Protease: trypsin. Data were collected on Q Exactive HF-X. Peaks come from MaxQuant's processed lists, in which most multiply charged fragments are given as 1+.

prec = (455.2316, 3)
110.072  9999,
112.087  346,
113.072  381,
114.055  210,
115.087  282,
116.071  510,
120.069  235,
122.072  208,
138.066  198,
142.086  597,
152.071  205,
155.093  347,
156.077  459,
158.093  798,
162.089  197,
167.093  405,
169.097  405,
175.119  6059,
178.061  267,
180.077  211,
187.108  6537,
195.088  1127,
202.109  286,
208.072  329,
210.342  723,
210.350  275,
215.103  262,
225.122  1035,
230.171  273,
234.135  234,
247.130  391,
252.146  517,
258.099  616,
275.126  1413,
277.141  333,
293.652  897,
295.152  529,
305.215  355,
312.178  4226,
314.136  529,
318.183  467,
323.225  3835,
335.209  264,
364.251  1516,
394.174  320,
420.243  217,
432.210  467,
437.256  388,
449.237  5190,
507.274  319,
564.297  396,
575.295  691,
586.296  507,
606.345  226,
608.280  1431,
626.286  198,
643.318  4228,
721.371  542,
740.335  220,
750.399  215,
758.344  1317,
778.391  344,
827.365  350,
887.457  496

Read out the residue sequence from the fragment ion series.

Given a precursor m/z of 455.2316 and a charge of 3+, the neutral mass equals 1362.673 Da.

The y ladder begins at 19.018 (water plus a proton) and is read from the C-terminus:
y1 175.119: +156.101 = R
y2 312.178: +137.059 = H
y3 449.237: +137.059 = H
y4 586.296: +137.059 = H
y5 643.318: +57.022 = G
y6 758.344: +115.026 = D
From the last y ion up to MH+: 605.34 = an unresolved gap

b ladder, read from the N-terminal end, beginning with a proton (1.007):
b1 420.243: +419.236 = D with the terminal +304.21
b3 606.345: +186.102 = a gap (could be S + V, in either order)
b4 721.371: +115.026 = D
b5 778.391: +57.020 = G

The steps fix (tmtpro)-D{186.102}DGHHHR, where a mass stands for residues that they leave open.

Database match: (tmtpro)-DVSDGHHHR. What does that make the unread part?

VS weighs 186.100, for the gap of 186.102.
The whole peptide comes to 1362.671 Da, against 1362.673 measured.

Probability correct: 99%
Fragment matches: 110.072: imm(H), 112.087: imm(R-NH3), 158.093: y1-NH3, 167.093: internal GH-CO, 169.097: internal VS-H2O, 175.119: y1, 187.108: internal VS, 195.088: internal GH, 225.122: y3^2, 247.130: internal HH-CO, 275.126: internal HH, 293.652: y4^2, 295.152: y2-NH3, 305.215: tag ion, 312.178: y2, 420.243: b1, 432.210: y3-NH3, 449.237: y3, 586.296: y4, 606.345: b3, 626.286: y5-NH3, 643.318: y5, 721.371: b4, 740.335: y6-H2O, 750.399: a5, 758.344: y6, 778.391: b5, 827.365: y7-H2O